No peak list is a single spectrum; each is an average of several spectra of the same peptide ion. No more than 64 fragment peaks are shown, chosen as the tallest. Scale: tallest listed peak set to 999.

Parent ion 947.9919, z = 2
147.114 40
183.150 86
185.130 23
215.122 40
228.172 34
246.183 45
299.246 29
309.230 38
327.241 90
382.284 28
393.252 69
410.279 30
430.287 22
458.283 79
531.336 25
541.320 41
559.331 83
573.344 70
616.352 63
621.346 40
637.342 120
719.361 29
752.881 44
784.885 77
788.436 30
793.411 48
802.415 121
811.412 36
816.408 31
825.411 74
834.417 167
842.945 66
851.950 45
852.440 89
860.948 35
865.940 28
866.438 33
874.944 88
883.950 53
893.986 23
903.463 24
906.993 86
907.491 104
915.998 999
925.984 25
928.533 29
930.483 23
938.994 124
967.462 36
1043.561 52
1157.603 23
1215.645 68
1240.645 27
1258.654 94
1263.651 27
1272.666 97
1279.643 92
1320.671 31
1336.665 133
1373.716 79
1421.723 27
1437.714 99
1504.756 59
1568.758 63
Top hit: KVVMTGPSKDNTPM[Oxidation]FVK (confident, 99%)
Molecular formula: C83H139N21O25S2; Share of listed intensity explained: 83%; Bonds covered: 13 of 16; Protein's organism: Escherichia coli
Assignments: y1 (147.114), y2 (246.183), y3 (393.252), y5 (637.342), y7 (852.440), y8 (967.462), y11 (1279.643), y12 (1336.665), y13 (1437.714), y13++ (719.361), y14 (1568.758), y14++ (784.885), y15++ (834.417), y16++ (883.950), b2 (228.172), b3 (327.241), b4 (458.283), b5 (559.331), b6 (616.352), b9 (928.533), b10 (1043.561), b11 (1157.603), b12 (1258.654), b15++ (825.411), b16++ (874.944), y5-CH4SO (573.344), y7-CH4SO (788.436), y8-CH4SO (903.463), y11-CH4SO (1215.645), y12-CH4SO (1272.666), y13-CH4SO (1373.716), y14-CH4SO (1504.756), y14-CH4SO++ (752.881), y15-CH4SO++ (802.415), y16-CH4SO++ (851.950), b3-H2O (309.230), b5-H2O (541.320), b12-H2O (1240.645), b15-H2O++ (816.408), b16-H2O++ (865.940), b16-NH3++ (866.438), a3 (299.246), a4 (430.287), a5 (531.336), prec-CH4SO++ (915.998), prec-H2O++ (938.994)

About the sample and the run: The material is from Escherichia coli. Fragmentation | HCD.